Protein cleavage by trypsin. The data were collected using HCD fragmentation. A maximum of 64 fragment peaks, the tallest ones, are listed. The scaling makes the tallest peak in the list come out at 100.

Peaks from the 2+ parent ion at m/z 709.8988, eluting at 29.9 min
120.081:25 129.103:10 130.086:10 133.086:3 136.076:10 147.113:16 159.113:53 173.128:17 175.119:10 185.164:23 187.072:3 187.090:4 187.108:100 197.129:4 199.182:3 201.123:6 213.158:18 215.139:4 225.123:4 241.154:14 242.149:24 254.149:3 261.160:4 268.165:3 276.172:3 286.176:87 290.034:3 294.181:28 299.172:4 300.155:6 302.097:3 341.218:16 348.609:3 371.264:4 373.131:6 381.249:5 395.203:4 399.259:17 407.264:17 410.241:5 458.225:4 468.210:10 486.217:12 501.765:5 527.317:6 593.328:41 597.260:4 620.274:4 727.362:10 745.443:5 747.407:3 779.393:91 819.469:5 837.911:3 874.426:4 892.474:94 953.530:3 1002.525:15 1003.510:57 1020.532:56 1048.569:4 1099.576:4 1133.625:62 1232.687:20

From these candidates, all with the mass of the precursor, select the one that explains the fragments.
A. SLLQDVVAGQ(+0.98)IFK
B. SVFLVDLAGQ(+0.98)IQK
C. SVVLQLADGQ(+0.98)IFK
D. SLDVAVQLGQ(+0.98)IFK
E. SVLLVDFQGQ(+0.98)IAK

C (SVVLQLADGQ(+0.98)IFK).

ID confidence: firm
Peak labels:
120.081 Imm-F
129.103 y1-H2O
130.086 y1-NH3
147.113 y1
159.113 a2
185.164 internal VL-CO
187.072 internal AD
187.108 b2
213.158 internal VL
242.149 internal LQ
261.160 internal IF
268.165 b3-H2O
276.172 y2-H2O
286.176 b3
294.181 y2
300.155 internal LAD
302.097 internal DGQ(+0.98)
341.218 internal VLQ
371.264 a4
381.249 b4-H2O
399.259 b4
407.264 y3
501.765 y9-H2O++
527.317 b5
593.328 y5
779.393 y7
892.474 y8
1002.525 y9-H2O
1003.510 y9-NH3
1020.532 y9
1133.625 y10
1232.687 y11